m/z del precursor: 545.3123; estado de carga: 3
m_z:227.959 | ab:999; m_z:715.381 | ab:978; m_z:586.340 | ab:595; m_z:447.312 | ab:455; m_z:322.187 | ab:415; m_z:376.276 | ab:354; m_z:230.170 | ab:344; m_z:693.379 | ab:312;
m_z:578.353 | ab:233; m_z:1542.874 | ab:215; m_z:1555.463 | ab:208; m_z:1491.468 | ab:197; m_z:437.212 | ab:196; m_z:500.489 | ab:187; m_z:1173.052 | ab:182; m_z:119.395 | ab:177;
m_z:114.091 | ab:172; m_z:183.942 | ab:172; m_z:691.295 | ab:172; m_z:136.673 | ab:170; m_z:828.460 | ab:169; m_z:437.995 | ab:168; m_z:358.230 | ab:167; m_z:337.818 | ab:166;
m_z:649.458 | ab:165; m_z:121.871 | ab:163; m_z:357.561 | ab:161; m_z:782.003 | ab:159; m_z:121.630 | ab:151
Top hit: (+229.16)-QIDEIIDMAK(+229.16)
Conf.: high
Elemental formula: C66[13C]8H126N14[15N]2O22S | Precursor mass error: -0.7 ppm | Bond coverage: 8 of 9 | Residues the ladder does not order: I2-D3
Fragment annotation:
m_z:227.959 | ab:999 | label:unknown; m_z:715.381 | ab:978 | label:b4+; m_z:586.340 | ab:595 | label:b3+; m_z:447.312 | ab:455 | label:y2+; m_z:322.187 | ab:415 | label:unknown; m_z:376.276 | ab:354 | label:y1+; m_z:230.170 | ab:344 | label:cleaved tag; m_z:693.379 | ab:312 | label:y4+;
m_z:578.353 | ab:233 | label:y3+; m_z:1542.874 | ab:215 | label:unknown; m_z:1555.463 | ab:208 | label:unknown; m_z:1491.468 | ab:197 | label:unknown; m_z:437.212 | ab:196 | label:unknown; m_z:500.489 | ab:187 | label:unknown; m_z:1173.052 | ab:182 | label:unknown; m_z:119.395 | ab:177 | label:unknown;
m_z:114.091 | ab:172 | label:unknown; m_z:183.942 | ab:172 | label:unknown; m_z:691.295 | ab:172 | label:unknown; m_z:136.673 | ab:170 | label:unknown; m_z:828.460 | ab:169 | label:b5+; m_z:437.995 | ab:168 | label:unknown; m_z:358.230 | ab:167 | label:b1+; m_z:337.818 | ab:166 | label:unknown;
m_z:649.458 | ab:165 | label:unknown; m_z:121.871 | ab:163 | label:unknown; m_z:357.561 | ab:161 | label:unknown; m_z:782.003 | ab:159 | label:unknown; m_z:121.630 | ab:151 | label:unknown

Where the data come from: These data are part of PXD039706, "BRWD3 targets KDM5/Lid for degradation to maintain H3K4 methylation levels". organism=Drosophila melanogaster. Sample conditions: material: embryos; time: 18-24 h after egg laying; extract: anti-HA immunoprecipitation; mixed conditions: BRWD3-HA IP and Oregon-R control IP, 3 replicates each. Digestion was done with trypsin. Fragmentation was carried out by HCD, with Orbitrap Fusion as the instrument.